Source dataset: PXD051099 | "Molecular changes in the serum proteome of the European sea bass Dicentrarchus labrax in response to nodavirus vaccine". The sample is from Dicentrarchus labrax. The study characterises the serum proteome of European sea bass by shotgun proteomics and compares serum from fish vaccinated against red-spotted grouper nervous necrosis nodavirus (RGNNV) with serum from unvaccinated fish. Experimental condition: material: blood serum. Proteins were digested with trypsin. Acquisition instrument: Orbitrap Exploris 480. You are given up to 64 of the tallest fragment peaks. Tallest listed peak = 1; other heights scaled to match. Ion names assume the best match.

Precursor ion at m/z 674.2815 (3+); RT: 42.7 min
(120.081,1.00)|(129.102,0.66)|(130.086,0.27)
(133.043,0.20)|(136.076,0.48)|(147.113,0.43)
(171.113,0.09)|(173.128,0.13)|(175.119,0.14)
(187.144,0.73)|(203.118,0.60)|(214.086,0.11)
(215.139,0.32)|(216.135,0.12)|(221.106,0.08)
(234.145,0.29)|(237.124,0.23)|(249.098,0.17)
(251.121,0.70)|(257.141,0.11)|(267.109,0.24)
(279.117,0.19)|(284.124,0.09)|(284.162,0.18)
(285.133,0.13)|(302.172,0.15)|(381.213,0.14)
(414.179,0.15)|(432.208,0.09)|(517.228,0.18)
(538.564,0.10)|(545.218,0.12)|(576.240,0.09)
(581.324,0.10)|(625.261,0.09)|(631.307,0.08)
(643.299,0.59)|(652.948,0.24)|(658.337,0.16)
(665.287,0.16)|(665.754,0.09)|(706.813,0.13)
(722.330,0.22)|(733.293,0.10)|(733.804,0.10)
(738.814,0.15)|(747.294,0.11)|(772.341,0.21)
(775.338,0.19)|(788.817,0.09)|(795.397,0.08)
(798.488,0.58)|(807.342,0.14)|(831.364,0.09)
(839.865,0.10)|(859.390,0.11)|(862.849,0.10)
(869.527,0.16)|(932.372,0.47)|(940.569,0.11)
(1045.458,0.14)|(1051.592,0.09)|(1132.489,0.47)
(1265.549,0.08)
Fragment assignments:
  120.081 Imm-F
  129.102 y1-H2O
  130.086 y1-NH3
  133.043 Imm-C(cam)
  136.076 Imm-Y
  147.113 y1
  216.135 y2-H2O
  234.145 y2
  251.121 a2
  279.117 b2
  381.213 y3
  414.179 internal EHF
  538.564 y12+++
  545.218 b4
  625.261 y14+++
  652.948 p-CH4SO+++
  706.813 y11-CH4SO++
  722.330 y6
  738.814 y11++
  747.294 b11++
  807.342 y12++
  859.390 y7
  1265.549 y10-CH4SO
Best match: FMEHFYC(+57.02)FHGHM(+15.99)FSK
ID confidence: 99%
Alternative assignments: -
Chemical formula: C94H121N23O22S3
Calculated monoisotopic mass: 2019.8219 Da
Precursor mass error: +0.4 ppm
Backbone bonds with an ion: 10 of 14
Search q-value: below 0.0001
Neutral mass: 2019.823 Da
Likely co-fragmented peptide: TLSLC(+57.02)EPNPC(+57.02)R [z=2] - y1 175.119, b2 215.139, b3 302.172, y5 643.299, y6 772.341, y7 932.372, y8 1045.458, y9 1132.489